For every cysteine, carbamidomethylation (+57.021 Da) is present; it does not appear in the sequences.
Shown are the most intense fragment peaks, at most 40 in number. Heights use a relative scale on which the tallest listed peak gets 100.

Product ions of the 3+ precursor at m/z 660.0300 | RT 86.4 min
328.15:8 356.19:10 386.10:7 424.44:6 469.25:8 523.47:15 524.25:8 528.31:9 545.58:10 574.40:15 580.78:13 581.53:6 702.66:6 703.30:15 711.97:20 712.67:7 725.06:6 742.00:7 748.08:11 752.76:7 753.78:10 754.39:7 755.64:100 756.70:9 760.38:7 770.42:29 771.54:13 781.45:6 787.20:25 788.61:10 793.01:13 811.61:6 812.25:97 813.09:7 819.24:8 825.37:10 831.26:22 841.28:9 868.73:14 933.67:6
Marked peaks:
356.19	b(4)
469.25	b(5)
523.47	b(10)++
528.31	a(6)
545.58	y(10)++
574.40	y(6)
580.78	y(11)++
711.97	y(13)++
752.76	b(14)++
755.64	y(14)++
770.42	y(8)
771.54	y(8) 13C
812.25	y(15)++
868.73	y(16)++
933.67	y(9)
Peptide: GANIISVYARYPVVAAKGE
Conf.: very strong
Modifications: none
Molecular formula: C90H144N24O26
Calculated monoisotopic mass: 1977.0684 Da
Precursor error: -0.1 ppm
Share of listed intensity explained: 61%
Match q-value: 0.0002
Observed mass: 1977.068 Da

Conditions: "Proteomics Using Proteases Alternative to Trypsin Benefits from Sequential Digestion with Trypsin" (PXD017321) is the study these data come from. The sample was prepared from Schizosaccharomyces pombe OY26. Sample details: strain: oy26; material: whole cell lysate; extract: in-gel digest with GluC. The peptides come from proteins digested with Glu-C. Instrument and fragmentation method: LTQ Orbitrap Elite, CID. Fragments were measured at unit resolution, so match them within 0.5 m/z.